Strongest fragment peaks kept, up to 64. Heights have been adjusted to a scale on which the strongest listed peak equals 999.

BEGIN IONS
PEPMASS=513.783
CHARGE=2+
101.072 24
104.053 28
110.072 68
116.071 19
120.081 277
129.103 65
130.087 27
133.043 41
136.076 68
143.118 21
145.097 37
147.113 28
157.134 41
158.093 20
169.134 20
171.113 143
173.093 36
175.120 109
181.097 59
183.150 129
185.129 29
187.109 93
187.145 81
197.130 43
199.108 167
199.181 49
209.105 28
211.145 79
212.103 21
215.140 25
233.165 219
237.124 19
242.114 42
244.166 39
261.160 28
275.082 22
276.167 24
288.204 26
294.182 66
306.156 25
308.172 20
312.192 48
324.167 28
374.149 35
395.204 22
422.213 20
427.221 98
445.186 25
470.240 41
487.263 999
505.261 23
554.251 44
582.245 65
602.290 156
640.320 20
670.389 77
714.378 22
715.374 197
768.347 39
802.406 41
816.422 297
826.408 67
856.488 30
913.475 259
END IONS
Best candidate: LPTIDPNTR
Estimated confidence: firm
Mods: none
Formula: C44H75N13O15
Bond coverage: 7 of 8
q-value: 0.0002
Protein match: GTP-binding protein 4 (GTPBP4, Q9BZE4)
Species: Homo sapiens
Observed mass: 1025.551 Da
Residues whose order the peaks leave open: P6-N7
Identified fragments: 158.093 is y1-17 | 171.113 is internal-PT-28 | 175.120 is y1 | 181.097 is internal-PT-18 | 183.150 is a2 | 187.145 is internal-TI-28 | 197.130 is internal-TI-18 | 199.108 is internal-PT | 211.145 is b2 | 212.103 is internal-PN | 215.140 is internal-TI | 276.167 is y2 | 294.182 is b3-18 | 312.192 is b3 | 427.221 is internal-PTID | 470.240 is y4-17 | 487.263 is y4 | 602.290 is y5 | 715.374 is y6 | 816.422 is y7 | 913.475 is y8

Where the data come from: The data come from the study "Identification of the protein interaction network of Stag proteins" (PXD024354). The sample is from Homo sapiens. Experimental condition: strain: HCT116 RAD21-mAID-mClover OsTIR1; material: chromatin-bound protein immunoprecipitate. Proteins were digested with trypsin. Note that the instrument was Q Exactive. These are deconvoluted peaks, so an ion of higher charge, the precursor included, can appear at its 1+ m/z.